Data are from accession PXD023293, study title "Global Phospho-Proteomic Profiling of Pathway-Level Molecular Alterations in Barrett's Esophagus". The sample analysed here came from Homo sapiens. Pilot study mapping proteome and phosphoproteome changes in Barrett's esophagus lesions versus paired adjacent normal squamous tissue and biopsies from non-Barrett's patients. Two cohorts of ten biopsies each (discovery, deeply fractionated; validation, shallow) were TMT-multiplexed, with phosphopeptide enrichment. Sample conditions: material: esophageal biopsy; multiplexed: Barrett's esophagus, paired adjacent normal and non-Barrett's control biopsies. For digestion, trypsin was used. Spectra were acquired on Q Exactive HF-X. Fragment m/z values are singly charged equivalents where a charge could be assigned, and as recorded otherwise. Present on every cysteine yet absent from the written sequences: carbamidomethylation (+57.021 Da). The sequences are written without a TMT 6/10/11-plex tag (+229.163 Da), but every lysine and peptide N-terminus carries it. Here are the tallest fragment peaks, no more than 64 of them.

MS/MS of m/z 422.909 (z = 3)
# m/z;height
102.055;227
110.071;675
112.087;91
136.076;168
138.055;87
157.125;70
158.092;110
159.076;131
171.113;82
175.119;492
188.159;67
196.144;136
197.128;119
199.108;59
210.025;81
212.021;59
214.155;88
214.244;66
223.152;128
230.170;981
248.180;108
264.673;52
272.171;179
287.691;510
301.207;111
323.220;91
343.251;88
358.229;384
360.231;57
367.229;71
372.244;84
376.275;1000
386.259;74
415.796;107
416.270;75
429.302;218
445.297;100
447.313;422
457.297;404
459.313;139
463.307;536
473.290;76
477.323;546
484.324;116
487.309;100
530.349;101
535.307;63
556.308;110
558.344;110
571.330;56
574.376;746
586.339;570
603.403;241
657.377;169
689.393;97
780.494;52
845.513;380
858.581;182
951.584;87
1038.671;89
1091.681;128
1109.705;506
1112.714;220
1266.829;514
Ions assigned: [(376.275, "y1"), (463.307, "y2"), (301.207, "b1"), (358.229, "b2"), (457.297, "b3"), (586.339, "b4"), (657.377, "b5"), (445.297, "y2-H2O"), (223.152, "y2-H2O²⁺"), (429.302, "a3"), (558.344, "a4"), (102.055, "imm(E)"), (230.170, "whole tag")]
Putative peptide: AGVEAM[Oxidation]SK
Confidence in the match: 99%
Mods: oxidation on M6; Chemical formula: C48[13C]8H97N11[15N]2O17S; Calculated monoisotopic mass: 1265.7055 Da; Cleavages seen: 7 of 7; Organism: Homo sapiens; Precursor neutral mass: 1265.705 Da